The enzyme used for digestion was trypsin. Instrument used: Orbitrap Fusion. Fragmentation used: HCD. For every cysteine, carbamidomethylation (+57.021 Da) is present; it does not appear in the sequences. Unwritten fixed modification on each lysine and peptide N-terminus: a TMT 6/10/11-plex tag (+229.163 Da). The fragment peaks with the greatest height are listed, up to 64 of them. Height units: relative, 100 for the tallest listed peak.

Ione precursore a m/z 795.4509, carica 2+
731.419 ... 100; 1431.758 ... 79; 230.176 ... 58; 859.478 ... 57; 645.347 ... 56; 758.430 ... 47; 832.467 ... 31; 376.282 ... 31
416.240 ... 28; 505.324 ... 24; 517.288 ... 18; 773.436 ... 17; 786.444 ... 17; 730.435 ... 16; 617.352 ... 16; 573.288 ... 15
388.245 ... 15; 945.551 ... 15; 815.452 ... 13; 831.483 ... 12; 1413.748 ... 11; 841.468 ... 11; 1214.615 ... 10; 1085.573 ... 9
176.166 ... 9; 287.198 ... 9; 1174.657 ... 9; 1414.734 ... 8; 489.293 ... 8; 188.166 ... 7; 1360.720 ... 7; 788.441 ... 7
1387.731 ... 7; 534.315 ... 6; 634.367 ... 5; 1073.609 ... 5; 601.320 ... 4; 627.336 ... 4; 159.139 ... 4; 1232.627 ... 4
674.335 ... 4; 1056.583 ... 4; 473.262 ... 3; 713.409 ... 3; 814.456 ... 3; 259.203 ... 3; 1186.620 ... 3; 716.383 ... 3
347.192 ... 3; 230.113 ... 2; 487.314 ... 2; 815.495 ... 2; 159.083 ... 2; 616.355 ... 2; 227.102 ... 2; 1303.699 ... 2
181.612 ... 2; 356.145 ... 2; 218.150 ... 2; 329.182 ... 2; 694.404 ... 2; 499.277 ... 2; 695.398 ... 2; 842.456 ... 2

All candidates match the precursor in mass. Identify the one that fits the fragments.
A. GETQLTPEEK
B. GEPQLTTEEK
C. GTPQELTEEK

A, i.e. GETQLTPEEK.

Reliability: 0.99
What each peak is: {"227.10": "int(PE)", "230.11": "int(TQ)", "259.20": "a1", "287.20": "b1", "356.15": "int(PEE)", "376.28": "y1", "388.25": "a2", "416.24": "b2", "487.31": "y2-H2O", "489.29": "a3", "499.28": "b3-H2O", "505.32": "y2", "517.29": "b3", "616.36": "y3-H2O", "617.35": "a4", "627.34": "b4-H2O", "634.37": "y3", "645.35": "b4", "713.41": "y4-H2O", "730.44": "a5", "731.42": "y4", "758.43": "b5", "786.44": "prec-H2O 2+", "814.46": "y5-H2O", "815.45": "y5-NH3", "831.48": "a6", "832.47": "y5", "841.47": "b6-H2O", "842.46": "b6-NH3", "859.48": "b6", "945.55": "y6", "1056.58": "y7-NH3", "1073.61": "y7", "1085.57": "b8", "1174.66": "y8", "1186.62": "a9", "1214.62": "b9", "1303.70": "y9"}